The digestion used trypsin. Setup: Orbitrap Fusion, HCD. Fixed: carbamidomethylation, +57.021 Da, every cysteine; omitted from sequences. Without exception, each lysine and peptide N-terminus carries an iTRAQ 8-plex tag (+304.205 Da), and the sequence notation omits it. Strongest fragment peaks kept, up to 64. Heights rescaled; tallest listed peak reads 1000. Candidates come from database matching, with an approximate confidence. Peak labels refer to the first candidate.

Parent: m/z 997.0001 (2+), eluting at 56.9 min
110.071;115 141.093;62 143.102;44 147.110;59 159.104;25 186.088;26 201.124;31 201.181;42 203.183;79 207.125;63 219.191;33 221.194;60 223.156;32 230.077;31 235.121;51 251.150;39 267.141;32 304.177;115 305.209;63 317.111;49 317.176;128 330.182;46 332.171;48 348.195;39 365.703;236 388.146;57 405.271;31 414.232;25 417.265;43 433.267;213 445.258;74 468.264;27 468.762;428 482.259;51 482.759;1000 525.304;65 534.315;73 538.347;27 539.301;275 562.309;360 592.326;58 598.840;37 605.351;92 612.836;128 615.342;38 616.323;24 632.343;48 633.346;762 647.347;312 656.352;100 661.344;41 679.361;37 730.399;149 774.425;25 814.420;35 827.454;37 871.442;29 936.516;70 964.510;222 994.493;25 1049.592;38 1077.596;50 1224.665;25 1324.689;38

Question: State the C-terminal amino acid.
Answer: Residue: tyrosine (Y).

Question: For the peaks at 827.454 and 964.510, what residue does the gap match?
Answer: The step is 137.056; histidine (H) has residue mass 137.059 and matches it.

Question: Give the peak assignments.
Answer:
b1 +Q 433.267
b2 +E 562.309
b3 +A 633.346
b4 +P 730.399
b5 +P 827.454
b6 +H 964.510
b7 +I 1077.596
b7^2 539.301
b8 +F 1224.665
b8^2 612.836
b9^2 +S 656.352
b3-H2O 615.342
b3-NH3 616.323
b9-H2O^2 647.347
a1 405.271
a2 534.315
a3 605.351
a6 936.516
internal NA 186.088
internal SI 201.124
internal HI-CO 223.156
internal DN 230.077
internal HI 251.150
internal SDN 317.111
internal PPH 332.171
internal SDNA 388.146
internal PPHI 445.258
internal PPHIF 592.326
imm. H 110.071
intact tag 305.209

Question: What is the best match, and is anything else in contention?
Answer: QEAPPHIFSISDNAY
How sure: 99%

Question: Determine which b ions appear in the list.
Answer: b1, b2, b3, b4, b5, b6, b7, b8 and b9.